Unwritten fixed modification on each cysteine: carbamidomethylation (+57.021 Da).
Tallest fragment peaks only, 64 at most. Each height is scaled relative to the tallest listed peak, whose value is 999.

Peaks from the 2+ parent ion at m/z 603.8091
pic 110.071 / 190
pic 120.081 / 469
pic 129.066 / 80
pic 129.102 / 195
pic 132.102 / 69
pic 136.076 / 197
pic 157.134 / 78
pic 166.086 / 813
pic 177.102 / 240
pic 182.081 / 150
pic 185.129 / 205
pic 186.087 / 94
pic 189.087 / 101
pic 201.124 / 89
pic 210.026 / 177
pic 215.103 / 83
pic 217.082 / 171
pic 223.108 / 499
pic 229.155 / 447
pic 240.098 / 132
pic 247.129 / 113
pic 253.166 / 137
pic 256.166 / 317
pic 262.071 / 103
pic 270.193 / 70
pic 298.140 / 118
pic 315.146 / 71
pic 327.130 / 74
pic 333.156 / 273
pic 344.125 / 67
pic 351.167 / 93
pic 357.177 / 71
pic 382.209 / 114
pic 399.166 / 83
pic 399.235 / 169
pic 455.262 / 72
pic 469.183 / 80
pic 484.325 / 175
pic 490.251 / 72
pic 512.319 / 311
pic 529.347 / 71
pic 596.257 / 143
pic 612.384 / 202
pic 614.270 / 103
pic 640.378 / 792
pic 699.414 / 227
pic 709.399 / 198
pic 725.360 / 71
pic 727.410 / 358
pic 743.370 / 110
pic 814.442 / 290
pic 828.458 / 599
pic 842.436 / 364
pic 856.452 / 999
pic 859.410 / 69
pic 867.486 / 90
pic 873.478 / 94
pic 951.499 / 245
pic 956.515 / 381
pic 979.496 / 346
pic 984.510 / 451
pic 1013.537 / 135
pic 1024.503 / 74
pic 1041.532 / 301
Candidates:
  IREIQSEQGF: 99%
PTMs: none
Molecular formula: C52H83N15O18
Error: -0.3 ppm
Bond coverage: 8 of 9
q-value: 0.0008
Termini: one end was not made by the enzyme
Matched peaks: 120.081 = imm(F) | 166.086 = y1 | 186.087 = internal QG | 189.087 = internal SE-28 | 217.082 = internal SE | 223.108 = y2 | 253.166 = b2-17 | 270.193 = b2 | 333.156 = y3-18 | 351.167 = y3 | 382.209 = b3-17 | 399.235 = b3 | 484.325 = a4 | 512.319 = b4 | 612.384 = a5 | 640.378 = b5 | 699.414 = a6 | 709.399 = b6-18 | 727.410 = b6 | 828.458 = a7 | 856.452 = b7 | 956.515 = a8 | 984.510 = b8 | 1013.537 = a9 | 1024.503 = b9-17 | 1041.532 = b9

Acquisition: Taxon: Caenorhabditis elegans. Sample details: strain: syp-4::ha(ie29); gfp::cosa-1(meIs8); genotype: HA-tagged SYP-4, GFP-tagged COSA-1; material: meiotic nuclei from germline; time: young adult (48 hours after L1); medium: peptone-enriched nematode growth medium with E. coli OP50; treatment: bait: anti-HA antibody (SYP-4::HA); extract: anti-HA immunoprecipitation, in-gel digestion. Protease: chymotrypsin.